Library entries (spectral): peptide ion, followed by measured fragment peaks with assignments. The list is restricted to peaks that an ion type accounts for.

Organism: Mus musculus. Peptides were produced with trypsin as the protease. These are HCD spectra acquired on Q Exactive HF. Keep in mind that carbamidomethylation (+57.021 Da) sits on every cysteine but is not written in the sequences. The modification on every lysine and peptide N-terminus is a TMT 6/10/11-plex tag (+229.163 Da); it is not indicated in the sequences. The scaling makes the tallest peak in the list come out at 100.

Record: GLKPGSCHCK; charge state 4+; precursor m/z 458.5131
133.043, 25 (C(cam) immonium)
230.170, 100 (intact tag)
242.114, 8 (int. PGS)
287.191, 11 (b1)
337.186, 4 (y3(2+))
372.280, 7 (a2)
376.275, 52 (y1)
379.270, 22 (b3(2+))
400.274, 8 (b2)
456.308, 6 (b5(2+))
490.818, 5 (b6-H2O(2+))
499.823, 14 (b6(2+))
519.280, 3 (y2-NH3)
536.306, 89 (y2)
579.838, 8 (b7(2+))
673.366, 11 (y3)
757.533, 4 (b3)
1074.501, 2 (y7)
Assignment confidence: 0.99

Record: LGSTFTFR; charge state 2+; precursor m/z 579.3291
120.081, 64 (F immonium)
158.092, 18 (y1-NH3)
175.119, 52 (y1)
230.170, 100 (intact tag)
305.160, 15 (y2-NH3)
315.259, 13 (a1)
322.187, 5 (y2)
343.254, 13 (b1)
400.275, 9 (b2)
423.234, 5 (y3)
487.307, 11 (b3)
560.360, 11 (a4)
570.345, 8 (b4-H2O)
588.355, 32 (b4)
707.429, 13 (a5)
717.414, 2 (b5-H2O)
735.423, 12 (b5)
758.382, 2 (y6)
815.403, 10 (y7)
818.458, 2 (b6-H2O)
836.470, 3 (b6)
Assignment confidence: 0.99

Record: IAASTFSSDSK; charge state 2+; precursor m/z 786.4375
230.171, 100 (intact tag)
315.259, 11 (a1)
343.254, 17 (b1)
376.275, 16 (y1)
414.292, 12 (b2)
463.309, 23 (y2)
485.329, 5 (b3)
572.361, 4 (b4)
578.336, 3 (y3)
752.399, 4 (y5)
1229.617, 3 (y10)
Assignment confidence: 0.99

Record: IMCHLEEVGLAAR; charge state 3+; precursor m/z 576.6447
133.043, 20 (C(cam) immonium)
143.118, 4 (int. GL-CO)
158.092, 20 (y1-NH3)
171.113, 3 (int. GL)
175.119, 52 (y1)
215.139, 3 (int. LE-CO)
229.130, 19 (y2-NH3)
230.170, 36 (intact tag)
242.150, 15 (int. GLA)
243.134, 7 (int. LE)
246.156, 6 (y2)
259.093, 6 (int. EE)
270.181, 4 (int. VGL)
300.167, 17 (y3-NH3)
313.187, 6 (int. GLAA)
315.259, 23 (a1)
317.193, 11 (y3)
343.254, 48 (b1)
372.177, 5 (int. LEE)
386.195, 4 (b4(2+))
415.182, 3 (int. EEVG)
430.277, 4 (y4)
470.273, 4 (y5-NH3)
474.295, 86 (b2)
487.298, 22 (y5)
586.367, 31 (y6)
606.331, 43 (a3)
634.326, 100 (b3)
715.411, 24 (y7)
743.390, 15 (a4)
771.385, 15 (b4)
844.452, 34 (y8)
957.536, 14 (y9)
Assignment confidence: 0.99

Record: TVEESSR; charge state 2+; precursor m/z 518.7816
158.093, 55 (y1-NH3)
175.119, 100 (y1)
230.171, 58 (intact tag)
245.125, 9 (y2-NH3)
331.218, 30 (b1)
332.157, 6 (y3-NH3)
349.183, 31 (y3)
430.287, 28 (b2)
478.226, 27 (y4)
559.330, 47 (b3)
660.377, 9 (a4)
688.372, 21 (b4)
706.336, 9 (y6)
775.404, 9 (b5)
Assignment confidence: 0.90

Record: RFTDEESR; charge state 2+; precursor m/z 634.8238
157.109, 4 (y1-H2O)
158.092, 27 (y1-NH3)
175.119, 50 (y1)
217.082, 4 (int. TD)
230.170, 31 (intact tag)
244.141, 5 (y2-H2O)
245.077, 4 (int. DE)
245.124, 19 (y2-NH3)
259.093, 4 (int. EE)
262.151, 100 (y2)
364.150, 3 (int. FTD)
373.183, 4 (y3-H2O)
375.211, 11 (b4(2+))
386.271, 11 (b1)
391.193, 16 (y3)
502.226, 8 (y4-H2O)
504.254, 4 (b6(2+))
516.313, 7 (b2-NH3)
520.236, 45 (y4)
617.361, 5 (b3-NH3)
626.312, 16 (precursor-NH3(2+))
732.388, 34 (b4-NH3)
736.311, 5 (y6)
749.414, 39 (b4)
861.430, 16 (b5-NH3)
878.457, 9 (b5)
883.379, 16 (y7)
979.505, 13 (a6)
990.476, 7 (b6-NH3)
1007.499, 6 (b6)
Assignment confidence: 0.99